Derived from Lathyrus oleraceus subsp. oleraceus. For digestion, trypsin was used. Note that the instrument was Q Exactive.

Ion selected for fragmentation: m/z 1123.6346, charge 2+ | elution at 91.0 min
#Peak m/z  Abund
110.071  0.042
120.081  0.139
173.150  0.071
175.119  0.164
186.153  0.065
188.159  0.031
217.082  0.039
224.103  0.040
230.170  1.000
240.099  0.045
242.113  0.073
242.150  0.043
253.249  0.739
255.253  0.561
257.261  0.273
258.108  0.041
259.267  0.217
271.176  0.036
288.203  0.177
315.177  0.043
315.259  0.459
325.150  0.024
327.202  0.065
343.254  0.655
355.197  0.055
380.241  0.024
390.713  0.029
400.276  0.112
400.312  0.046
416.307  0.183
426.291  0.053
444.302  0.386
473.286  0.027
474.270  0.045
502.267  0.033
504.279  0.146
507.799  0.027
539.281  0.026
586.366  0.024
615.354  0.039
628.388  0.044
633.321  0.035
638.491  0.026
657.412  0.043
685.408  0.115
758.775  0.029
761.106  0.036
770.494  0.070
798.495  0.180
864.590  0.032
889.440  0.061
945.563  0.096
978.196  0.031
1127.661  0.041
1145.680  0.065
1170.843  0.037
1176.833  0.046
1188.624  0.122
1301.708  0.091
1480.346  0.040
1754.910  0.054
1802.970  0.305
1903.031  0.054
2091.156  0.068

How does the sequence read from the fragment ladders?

Precursor record: m/z 1123.6346 | charge 2+ | neutral mass 2245.255 Da.

Reading the y ions from the C-terminus, with water plus a proton (19.018) as the start:
y1 175.119: +156.101 = R
y2 288.203: +113.084 = L/I
y4 504.279: +216.076 = possibly C + L/I, or D + T, or E + S (order not shown)
y5 633.321: +129.042 = E
y7 889.440: +256.119 = maybe Q + Q
y ion 1188.624: +299.184 = an unresolved gap
y ion 1301.708: +113.084 = L/I
y ion 1802.970: +501.262 = an unresolved gap
End of the y ladder to MH+: 443.29 = possibly L/I + T, after taking off the terminal +229.16 (order not shown)

b series, N-terminal end first, starting from the mass of a proton (1.007):
b1 343.254: +342.247 = L/I with the terminal +229.16
b2 444.302: +101.048 = T
b4 628.388: +184.086 = possibly P + S (order not shown)
b5 685.408: +57.020 = G
b6 798.495: +113.087 = L/I
b7 945.563: +147.068 = F
b9 1145.680: +200.117 = possibly L/I + S, or T + V (order not shown)

Between the cleavages of b 1145.680 and y 1188.624, by the precursor mass: 87.03 = S
Between the cleavages of b 1145.680 and y 889.440, by the precursor mass: 212.15 = possibly L/I + V (order not shown)

That gives [TMT6plex]-LT[184.086]GLFLS[212.15][256.119]E[216.076]LR; these steps do not settle the rest. Any L could be I.

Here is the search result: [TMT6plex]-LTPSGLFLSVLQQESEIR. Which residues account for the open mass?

184.086 Da is PS, whose residues add up to 184.085.
212.15 Da is VL, whose residues add up to 212.152.
256.119 Da is QQ, whose residues add up to 256.117.
216.076 Da is SE, whose residues add up to 216.075.
Peptide mass: 2245.252 Da (calculated).

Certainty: firm, 99%
Interpreted peaks: 120.081 = immonium F, 175.119 = y1, 217.082 = internal ES, 224.103 = internal PSG-H2O, 230.170 = whole tag, 240.099 = internal QE-H2O, 242.113 = internal PSG, 242.150 = internal LQ, 258.108 = internal QE, 271.176 = y2-NH3, 288.203 = y2, 315.259 = a1, 343.254 = b1, 355.197 = internal PSGL, 416.307 = a2, 426.291 = b2-H2O, 444.302 = b2, 502.267 = internal PSGLF, 504.279 = y4, 615.354 = internal PSGLFL, 628.388 = b4, 633.321 = y5, 657.412 = a5, 685.408 = b5, 770.494 = a6, 798.495 = b6, 889.440 = y7, 945.563 = b7, 1127.661 = b9-H2O, 1145.680 = b9, 1188.624 = y10, 1301.708 = y11, 1802.970 = y16